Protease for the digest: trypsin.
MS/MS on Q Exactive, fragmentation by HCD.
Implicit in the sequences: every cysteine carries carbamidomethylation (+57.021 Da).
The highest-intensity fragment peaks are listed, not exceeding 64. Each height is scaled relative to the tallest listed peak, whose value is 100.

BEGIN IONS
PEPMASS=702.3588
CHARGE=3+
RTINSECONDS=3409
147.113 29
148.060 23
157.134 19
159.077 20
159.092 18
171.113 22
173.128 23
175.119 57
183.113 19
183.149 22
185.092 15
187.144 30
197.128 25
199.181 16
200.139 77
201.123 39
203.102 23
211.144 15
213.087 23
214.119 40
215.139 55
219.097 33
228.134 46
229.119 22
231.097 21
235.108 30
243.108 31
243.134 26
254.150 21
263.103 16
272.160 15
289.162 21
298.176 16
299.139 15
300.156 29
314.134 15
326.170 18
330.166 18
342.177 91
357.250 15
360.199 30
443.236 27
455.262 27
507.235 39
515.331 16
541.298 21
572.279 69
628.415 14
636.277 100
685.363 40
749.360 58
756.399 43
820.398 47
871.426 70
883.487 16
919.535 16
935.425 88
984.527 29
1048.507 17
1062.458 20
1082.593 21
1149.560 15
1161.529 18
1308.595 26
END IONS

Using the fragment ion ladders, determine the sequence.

Since the precursor at m/z 702.3588 has charge 3+, its neutral mass is 2104.055 Da.

y-ion series, C-terminus onward, starting at 19.018 (water plus a proton):
y1 175.119: +156.101 = R
y2 289.162: +114.043 = N
y3 360.199: +71.037 = A
y4 507.235: +147.036 = M(+15.99)
y5 636.277: +129.042 = E
y6 749.360: +113.083 = L/I
y7 820.398: +71.038 = A
y8 935.425: +115.027 = D
y9 1048.507: +113.082 = L/I
y10 1149.560: +101.053 = T
What is left from the last y ion to MH+: 955.50 = an open gap

The b series goes from the N-terminus, and its starting value is a proton (1.007):
b2 214.119: +213.112 = a gap that fits G + R, or N + V (order open)
b3 342.177: +128.058 = Q
b4 455.262: +113.085 = L/I

Given the precursor mass, the b ion at 455.262 and the y ion at 1149.560 break bonds that are 501.25 apart: an open gap

These steps get as far as <gap 213.112>QL<gap 501.25>TLDALEM[Oxidation]ANR, leaving the gaps open. Read L as L or I.

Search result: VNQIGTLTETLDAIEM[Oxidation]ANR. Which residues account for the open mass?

213.112 = VN (calculated 213.111)
501.25 = GTLTE (calculated 501.243)
The whole peptide comes to 2104.047 Da, against 2104.055 measured.

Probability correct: 0.99
What each peak is: y1 = 175.119 | b2 = 214.119 | internal IGT-H2O = 254.150 | internal IGT = 272.160 | y2 = 289.162 | internal LDA = 300.156 | internal TLD = 330.166 | b3 = 342.177 | y3 = 360.199 | y4-CH4SO = 443.236 | b4 = 455.262 | y4 = 507.235 | y5-CH4SO = 572.279 | y5 = 636.277 | y6-CH4SO = 685.363 | y6 = 749.360 | y7-CH4SO = 756.399 | y7 = 820.398 | y8-CH4SO = 871.426 | y8 = 935.425 | y9 = 1048.507 | y10 = 1149.560